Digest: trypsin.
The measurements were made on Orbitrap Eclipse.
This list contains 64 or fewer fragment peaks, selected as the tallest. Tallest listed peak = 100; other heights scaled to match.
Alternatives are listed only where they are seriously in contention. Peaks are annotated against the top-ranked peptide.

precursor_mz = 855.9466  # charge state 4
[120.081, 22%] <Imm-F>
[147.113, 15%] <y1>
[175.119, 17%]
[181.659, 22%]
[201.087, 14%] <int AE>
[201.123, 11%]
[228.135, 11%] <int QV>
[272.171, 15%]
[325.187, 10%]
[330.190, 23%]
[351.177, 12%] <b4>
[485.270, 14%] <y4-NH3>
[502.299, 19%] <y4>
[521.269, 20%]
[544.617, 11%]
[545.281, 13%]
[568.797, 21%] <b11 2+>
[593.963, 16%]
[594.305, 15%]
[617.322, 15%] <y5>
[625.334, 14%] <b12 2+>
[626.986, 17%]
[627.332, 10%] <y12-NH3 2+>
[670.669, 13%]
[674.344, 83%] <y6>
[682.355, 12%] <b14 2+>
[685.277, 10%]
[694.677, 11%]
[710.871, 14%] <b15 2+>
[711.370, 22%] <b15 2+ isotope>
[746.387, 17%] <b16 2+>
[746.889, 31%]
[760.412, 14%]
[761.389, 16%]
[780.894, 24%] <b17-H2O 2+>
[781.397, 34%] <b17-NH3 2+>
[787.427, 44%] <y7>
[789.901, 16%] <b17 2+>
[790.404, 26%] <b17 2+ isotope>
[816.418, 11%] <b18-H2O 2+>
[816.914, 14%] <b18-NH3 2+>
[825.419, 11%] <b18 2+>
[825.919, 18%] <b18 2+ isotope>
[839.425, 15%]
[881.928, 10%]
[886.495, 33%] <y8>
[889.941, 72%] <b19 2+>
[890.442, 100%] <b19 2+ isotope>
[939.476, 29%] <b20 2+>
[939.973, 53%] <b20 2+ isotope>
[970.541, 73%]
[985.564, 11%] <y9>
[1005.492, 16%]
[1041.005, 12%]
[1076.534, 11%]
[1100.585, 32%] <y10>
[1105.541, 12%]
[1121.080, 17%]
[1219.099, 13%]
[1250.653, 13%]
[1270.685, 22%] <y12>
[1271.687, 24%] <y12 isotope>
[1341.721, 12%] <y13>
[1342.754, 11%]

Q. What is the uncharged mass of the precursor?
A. 3419.757 Da, found by subtracting 1.00728 from the m/z and multiplying the difference by 4.

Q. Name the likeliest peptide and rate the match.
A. HGGVKPANFLDIGGGASAEVMAAGLDVVLGDQQVK (prob. 99%)

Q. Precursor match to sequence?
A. We calculate m/z 855.9450, so the error is +1.9 ppm.

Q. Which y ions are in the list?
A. y1, y4, y5, y6, y7, y8, y9, y10, y12 and y13.

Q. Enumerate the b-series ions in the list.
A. b4, b11, b12, b14, b15, b16, b17, b18, b19 and b20.

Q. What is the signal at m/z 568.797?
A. m/z 568.797 is b11 2+: the first 11 residues (HGGVKPANFLD), charge 2+.